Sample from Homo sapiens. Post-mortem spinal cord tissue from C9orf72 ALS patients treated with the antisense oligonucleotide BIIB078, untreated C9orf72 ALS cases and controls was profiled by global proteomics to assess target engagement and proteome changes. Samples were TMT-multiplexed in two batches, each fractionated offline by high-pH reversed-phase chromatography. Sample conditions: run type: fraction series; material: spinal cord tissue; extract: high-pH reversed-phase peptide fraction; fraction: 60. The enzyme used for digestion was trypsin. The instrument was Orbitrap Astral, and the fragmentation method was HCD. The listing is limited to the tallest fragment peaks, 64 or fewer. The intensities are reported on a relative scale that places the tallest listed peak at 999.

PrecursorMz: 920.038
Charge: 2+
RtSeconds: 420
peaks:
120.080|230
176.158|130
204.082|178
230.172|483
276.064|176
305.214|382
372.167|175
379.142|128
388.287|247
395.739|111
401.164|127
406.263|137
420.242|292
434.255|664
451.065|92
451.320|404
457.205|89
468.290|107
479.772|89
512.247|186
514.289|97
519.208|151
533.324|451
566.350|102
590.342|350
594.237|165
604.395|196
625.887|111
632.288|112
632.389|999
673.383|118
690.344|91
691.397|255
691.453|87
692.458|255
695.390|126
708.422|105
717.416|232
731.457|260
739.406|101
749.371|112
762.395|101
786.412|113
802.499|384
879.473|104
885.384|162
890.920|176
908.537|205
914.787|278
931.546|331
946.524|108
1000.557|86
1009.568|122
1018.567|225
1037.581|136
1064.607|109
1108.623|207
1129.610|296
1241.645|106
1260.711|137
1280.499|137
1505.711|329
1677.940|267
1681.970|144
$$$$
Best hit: [TMTpro]-EVVVAESELQK[TMTpro]
How sure: very strong
Molecular formula: C69[13C]14H141N15[15N]4O26
Theoretical neutral mass: 1838.0646 Da
Matched intensity: 44%
Backbone bonds with an ion: 10 of 10
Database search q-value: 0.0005
From protein: Protein DPCD (DPCD, Q9BVM2)
Protein positions: 175-185
Fragment annotation:
cleaved tag: 305.214
a1: 406.263
b1: 434.255
y1: 451.320
b2: 533.324
a3: 604.395
b3: 632.389
y3: 692.458
b4: 731.457
b5: 802.499
y5: 908.537
b6: 931.546
b7-H2O: 1000.557
b7: 1018.567
y6: 1037.581
y7: 1108.623
b8-H2O: 1129.610
b9: 1260.711